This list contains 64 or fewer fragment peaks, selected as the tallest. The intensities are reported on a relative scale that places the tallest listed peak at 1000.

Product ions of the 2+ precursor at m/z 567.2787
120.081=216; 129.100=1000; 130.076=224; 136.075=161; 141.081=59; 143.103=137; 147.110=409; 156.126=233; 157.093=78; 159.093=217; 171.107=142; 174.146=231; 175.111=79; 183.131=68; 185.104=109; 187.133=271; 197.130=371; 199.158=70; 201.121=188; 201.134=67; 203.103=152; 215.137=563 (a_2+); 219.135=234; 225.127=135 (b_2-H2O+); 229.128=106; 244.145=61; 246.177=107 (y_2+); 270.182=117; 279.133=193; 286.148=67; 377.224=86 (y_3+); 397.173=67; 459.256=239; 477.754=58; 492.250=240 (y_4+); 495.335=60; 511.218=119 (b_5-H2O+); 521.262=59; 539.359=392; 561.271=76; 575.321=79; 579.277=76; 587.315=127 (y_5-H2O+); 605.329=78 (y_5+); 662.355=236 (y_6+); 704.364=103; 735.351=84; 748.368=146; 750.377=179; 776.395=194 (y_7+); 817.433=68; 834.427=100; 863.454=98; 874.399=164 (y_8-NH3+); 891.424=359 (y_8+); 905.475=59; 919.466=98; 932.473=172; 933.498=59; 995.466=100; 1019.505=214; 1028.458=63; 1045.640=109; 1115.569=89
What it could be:
* ELDNGIDMVK: 0.99
Mods: none
Elemental formula: C47H80N12O18S
Intensity explained: 23%
Bonds covered: 7 of 9
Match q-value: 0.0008
Measured neutral mass: 1132.543 Da
Residues the ladder does not order: E1-L2, V9-K10

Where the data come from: Peptides were produced with trypsin as the protease.